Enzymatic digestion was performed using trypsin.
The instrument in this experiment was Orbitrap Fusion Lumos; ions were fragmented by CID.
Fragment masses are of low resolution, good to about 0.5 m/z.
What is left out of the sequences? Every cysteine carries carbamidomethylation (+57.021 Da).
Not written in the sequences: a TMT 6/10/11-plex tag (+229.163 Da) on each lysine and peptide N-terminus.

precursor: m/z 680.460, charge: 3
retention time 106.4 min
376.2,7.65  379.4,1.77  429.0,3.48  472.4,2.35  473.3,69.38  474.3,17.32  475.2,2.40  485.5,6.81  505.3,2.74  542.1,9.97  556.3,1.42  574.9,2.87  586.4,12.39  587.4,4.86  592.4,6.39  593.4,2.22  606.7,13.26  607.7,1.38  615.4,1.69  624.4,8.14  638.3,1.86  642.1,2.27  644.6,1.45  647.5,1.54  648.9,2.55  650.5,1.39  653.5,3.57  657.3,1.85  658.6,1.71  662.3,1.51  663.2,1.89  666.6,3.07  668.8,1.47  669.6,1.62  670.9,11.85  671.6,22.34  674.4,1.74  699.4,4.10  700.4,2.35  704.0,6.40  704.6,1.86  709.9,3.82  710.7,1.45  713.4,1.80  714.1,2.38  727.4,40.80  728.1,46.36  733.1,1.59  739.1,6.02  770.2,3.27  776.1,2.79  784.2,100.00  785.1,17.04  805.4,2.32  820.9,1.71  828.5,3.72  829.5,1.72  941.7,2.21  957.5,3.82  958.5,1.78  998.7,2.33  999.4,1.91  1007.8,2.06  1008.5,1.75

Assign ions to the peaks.
y1 at 376.2, y2 at 473.3, y3 at 586.4, y4 at 699.4, y5 at 828.5, y6 at 957.5, y8++ at 592.4, y9++ at 642.1, b6++ at 542.1, b7++ at 606.7, b8++ at 670.9, b10++ at 784.2, a5 at 941.7, b9++ or y11++ at 727.4, y2 isotope at 474.3, y4 isotope at 700.4, y5 isotope at 829.5, y6 isotope at 958.5

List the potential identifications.
KGIVLLEELLPK
Confidence: 0.99

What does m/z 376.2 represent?
Assignment for m/z 376.2: y1, i.e. the last residue (K), charge 1+.

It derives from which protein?
Mitochondrial fission 1 protein (FIS1, Q9Y3D6), residues 53 to 64.

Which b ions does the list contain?
b6, b7, b8 and b10.

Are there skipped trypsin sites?
Number missed: 1, directly after K1.